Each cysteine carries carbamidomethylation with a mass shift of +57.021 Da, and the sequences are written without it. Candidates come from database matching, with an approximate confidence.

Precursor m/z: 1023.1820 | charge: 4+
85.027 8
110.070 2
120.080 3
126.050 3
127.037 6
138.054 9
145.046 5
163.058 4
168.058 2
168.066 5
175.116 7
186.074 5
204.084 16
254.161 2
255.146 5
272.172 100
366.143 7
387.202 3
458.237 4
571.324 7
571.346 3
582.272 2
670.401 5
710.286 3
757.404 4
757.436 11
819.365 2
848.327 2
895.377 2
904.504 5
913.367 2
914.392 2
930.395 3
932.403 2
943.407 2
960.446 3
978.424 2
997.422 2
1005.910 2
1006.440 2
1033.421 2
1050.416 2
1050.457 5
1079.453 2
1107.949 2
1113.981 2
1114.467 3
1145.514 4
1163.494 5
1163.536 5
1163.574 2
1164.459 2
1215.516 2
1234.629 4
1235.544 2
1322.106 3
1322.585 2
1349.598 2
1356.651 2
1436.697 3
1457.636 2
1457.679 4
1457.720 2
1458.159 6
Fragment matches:
| m/z | ion |
|---|---|
| 175.116 | y1 +R |
| 272.172 | y2 +P |
| 895.377 | y19^2 |
| 1215.516 | b21^2 |
| 254.161 | y2-H2O |
| 255.146 | y2-NH3 |
| 930.395 | y20-NH3^2 |
| 110.070 | imm H |
| 120.080 | imm F |
Candidate sequences:
* M[+15.9949]SVLGEYERHCDSINSDFGSESGGCGDSSPGPSASQGPR: 50%
* MSVLGEYERHCDSINSDFGSESGGCGDSSP[+15.9949]GPSASQGPR: 5%
The site of the modification is ambiguous.
Measured neutral mass: 4088.699 Da

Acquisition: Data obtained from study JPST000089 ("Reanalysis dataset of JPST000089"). Taxon: Homo sapiens. The sample was digested using trypsin. Run on TripleTOF 5600.